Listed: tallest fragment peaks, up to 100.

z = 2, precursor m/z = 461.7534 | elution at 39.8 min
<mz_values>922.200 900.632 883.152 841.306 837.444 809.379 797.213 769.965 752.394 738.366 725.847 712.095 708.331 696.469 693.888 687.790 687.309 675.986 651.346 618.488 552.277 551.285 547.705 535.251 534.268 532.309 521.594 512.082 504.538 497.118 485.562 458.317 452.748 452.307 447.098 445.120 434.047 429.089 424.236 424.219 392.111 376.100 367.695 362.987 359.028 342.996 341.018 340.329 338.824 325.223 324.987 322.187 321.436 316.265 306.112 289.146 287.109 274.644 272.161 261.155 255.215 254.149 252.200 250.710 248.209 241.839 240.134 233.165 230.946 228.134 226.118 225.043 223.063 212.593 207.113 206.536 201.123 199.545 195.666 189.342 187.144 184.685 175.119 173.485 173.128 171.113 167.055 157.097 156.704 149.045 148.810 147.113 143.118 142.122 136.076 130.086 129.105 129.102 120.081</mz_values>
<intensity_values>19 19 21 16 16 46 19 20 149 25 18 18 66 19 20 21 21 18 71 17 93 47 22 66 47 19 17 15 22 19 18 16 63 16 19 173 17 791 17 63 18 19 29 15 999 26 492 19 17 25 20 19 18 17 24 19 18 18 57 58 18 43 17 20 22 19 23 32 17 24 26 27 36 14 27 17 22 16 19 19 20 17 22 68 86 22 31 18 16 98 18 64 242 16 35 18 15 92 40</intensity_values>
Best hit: GLTVQYNK - 99%
Mods: none; Calculated mass: 921.4920 Da; Precursor mass error: +0.3 ppm; Explained intensity: 22%; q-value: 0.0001; From protein: ATP synthase gamma chain, chloroplastic (ATPC, P12113); Protein's organism: Chlamydomonas reinhardtii; Measured neutral mass: 921.492 Da; Residues the ladder does not order: G1-L2
Fragment ions:
147.113  y1
261.155  y2
424.219  y3
552.277  y4
651.346  y5
752.394  y6
171.113  b2
272.161  b3
129.102  y1-H2O
130.086  y1-NH3
534.268  y4-H2O
535.251  y4-NH3
367.695  y6-H2O^2+
424.236  y7-H2O^2+
254.149  b3-H2O
143.118  a2
452.748  precursor-H2O^2+
136.076  imm(Y)

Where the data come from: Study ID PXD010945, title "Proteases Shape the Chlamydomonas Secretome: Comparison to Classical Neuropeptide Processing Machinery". The sample is from Chlamydomonas reinhardtii. Sample conditions: material: soluble secretome of mating gametes; extract: SDS-PAGE gel slice, tryptic digest. The protease used was trypsin. Spectra were acquired on Orbitrap Fusion.